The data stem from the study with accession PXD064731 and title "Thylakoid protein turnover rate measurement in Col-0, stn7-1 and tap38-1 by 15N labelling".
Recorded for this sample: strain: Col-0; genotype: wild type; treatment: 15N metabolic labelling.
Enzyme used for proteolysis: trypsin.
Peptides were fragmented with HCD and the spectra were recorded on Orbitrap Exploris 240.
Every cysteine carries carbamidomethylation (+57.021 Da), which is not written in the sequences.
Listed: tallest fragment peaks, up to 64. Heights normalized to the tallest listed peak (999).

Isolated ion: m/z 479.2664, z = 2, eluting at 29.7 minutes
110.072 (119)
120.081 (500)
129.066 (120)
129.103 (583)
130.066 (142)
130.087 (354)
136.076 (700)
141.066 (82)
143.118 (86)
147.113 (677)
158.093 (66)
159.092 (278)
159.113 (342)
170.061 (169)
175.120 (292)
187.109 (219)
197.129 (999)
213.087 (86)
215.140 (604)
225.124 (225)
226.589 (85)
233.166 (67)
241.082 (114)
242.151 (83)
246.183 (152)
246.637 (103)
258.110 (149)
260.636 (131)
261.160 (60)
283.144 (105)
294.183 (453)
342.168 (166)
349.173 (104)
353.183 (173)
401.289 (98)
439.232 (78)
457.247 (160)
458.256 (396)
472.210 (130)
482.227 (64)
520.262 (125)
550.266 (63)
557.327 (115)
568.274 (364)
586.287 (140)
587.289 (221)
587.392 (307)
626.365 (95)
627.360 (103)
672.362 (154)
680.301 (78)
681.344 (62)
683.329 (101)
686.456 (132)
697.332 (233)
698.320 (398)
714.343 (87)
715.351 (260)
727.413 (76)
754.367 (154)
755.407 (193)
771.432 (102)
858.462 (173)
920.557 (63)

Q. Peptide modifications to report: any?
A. No, there is none to report.

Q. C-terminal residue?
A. Lysine, symbol K.

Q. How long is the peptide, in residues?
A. Number of residues: 9.

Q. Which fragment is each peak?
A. 147.113 [y1 +K], 246.183 [y2 +V], 458.256 [y4 +PD], 557.327 [y5 +V], 672.362 [y6 +D], 771.432 [y7 +V], 858.462 [y8 +S], 187.109 [b2 +VS], 129.103 [y1-H2O], 130.087 [y1-NH3], 159.113 [a2]

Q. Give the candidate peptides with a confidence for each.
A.
* VSVDVPDVK: very high, 99%